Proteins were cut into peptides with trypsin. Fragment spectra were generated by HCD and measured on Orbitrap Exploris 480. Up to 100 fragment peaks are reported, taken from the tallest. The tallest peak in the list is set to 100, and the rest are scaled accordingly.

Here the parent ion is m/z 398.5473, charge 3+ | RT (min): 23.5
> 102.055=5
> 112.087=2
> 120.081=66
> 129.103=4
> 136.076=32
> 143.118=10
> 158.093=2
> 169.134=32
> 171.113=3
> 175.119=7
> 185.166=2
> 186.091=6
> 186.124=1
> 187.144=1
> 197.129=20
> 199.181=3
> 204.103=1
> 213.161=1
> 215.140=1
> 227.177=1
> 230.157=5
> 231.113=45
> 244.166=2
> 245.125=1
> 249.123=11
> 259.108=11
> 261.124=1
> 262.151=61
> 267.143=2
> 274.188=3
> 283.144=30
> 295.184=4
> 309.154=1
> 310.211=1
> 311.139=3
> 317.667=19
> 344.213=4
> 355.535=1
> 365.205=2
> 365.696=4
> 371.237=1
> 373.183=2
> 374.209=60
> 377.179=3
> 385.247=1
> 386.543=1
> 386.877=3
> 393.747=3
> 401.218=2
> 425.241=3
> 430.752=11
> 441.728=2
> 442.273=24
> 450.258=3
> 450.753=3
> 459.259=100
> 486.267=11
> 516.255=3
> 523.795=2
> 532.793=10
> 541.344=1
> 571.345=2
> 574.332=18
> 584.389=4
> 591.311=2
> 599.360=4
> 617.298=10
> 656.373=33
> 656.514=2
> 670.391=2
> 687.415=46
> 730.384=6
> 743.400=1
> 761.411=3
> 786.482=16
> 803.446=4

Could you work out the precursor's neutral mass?
The calculation (m/z − 1.00728) × 3 returns 1192.620 Da.

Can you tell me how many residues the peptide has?
The peptide is 10 residues long.

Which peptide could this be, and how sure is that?
EFGLLTRDSR, 99%

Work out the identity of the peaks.
mz,ion
102.055,a1
112.087,imm. R-NH3
120.081,imm. F
143.118,internal GL-CO
158.093,y1-NH3
171.113,internal GL
175.119,y1
187.144,internal LT-CO
197.129,internal LT-H2O
199.181,internal LL-CO
215.140,internal LT
227.177,internal LL
245.125,y2-NH3
249.123,a2
259.108,b2-H2O
262.151,y2
267.143,y4^2
309.154,y5-NH3^2
317.667,y5^2
355.535,y9^3
365.205,y6-H2O^2
365.696,y6-NH3^2
371.237,internal LTR
373.183,internal TRD
374.209,y6^2
377.179,y3
385.247,internal GLLT
430.752,y7^2
450.258,y8-H2O^2
450.753,y8-NH3^2
459.259,y8^2
486.267,internal LTRD
516.255,y4-NH3
523.795,y9-H2O^2
532.793,y9^2
617.298,y5-NH3
730.384,y6-NH3